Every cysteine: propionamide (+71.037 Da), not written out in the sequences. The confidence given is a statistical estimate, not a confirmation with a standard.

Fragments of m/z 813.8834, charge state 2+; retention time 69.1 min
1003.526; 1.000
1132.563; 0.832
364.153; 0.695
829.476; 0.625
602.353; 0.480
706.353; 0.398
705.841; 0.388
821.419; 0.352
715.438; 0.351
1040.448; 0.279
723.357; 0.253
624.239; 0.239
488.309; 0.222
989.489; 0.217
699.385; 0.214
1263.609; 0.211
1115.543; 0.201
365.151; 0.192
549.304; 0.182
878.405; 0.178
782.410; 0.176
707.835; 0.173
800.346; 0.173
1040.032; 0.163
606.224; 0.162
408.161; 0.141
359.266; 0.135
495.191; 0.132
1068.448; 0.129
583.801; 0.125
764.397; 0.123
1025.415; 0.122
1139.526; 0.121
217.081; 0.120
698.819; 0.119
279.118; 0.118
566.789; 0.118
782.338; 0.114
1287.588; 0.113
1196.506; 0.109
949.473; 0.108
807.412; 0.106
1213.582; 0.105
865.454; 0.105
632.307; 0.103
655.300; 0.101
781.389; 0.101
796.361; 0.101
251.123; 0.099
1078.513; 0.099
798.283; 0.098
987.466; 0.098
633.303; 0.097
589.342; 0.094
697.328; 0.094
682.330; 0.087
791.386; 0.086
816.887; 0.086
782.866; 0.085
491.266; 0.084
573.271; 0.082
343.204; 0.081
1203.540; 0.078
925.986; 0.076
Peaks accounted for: 359.266 y3, 488.309 y4, 602.353 y5, 715.438 y6, 829.476 y7, 1003.526 y8, 1132.563 y9, 566.789 y9++, 1263.609 y10, 632.307 y10++, 705.841 y11++, 217.081 b2, 364.153 b3, 495.191 b4, 624.239 b5, 798.283 b6, 1025.415 b8, 1115.543 y9-NH3, 697.328 y11-NH3++, 606.224 b5-H2O, 251.123 internal FM-CO, 279.118 internal FM, 408.161 internal EFM
Possible identities:
* SEFMECNLNELVK: firm
PTMs: only the fixed ones
Molecular formula: C69H111N17O24S2
Monoisotopic mass: 1625.7429 Da
Share of listed intensity explained: 54%
Bond coverage: 9 of 12
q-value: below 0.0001
Protein match: Proteasome subunit alpha type-1 (PSMA1, P25786)
Protein positions: 177-189
Measured neutral mass: 1625.752 Da
Peptide ends: one end was not made by the enzyme
Order taken from the database: S1-E2, L11-K13

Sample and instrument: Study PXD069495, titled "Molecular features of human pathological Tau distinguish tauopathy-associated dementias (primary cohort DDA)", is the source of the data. The sample was sourced from Homo sapiens. The peptides come from proteins digested with trypsin. The experiment used timsTOF Pro as its mass spectrometer.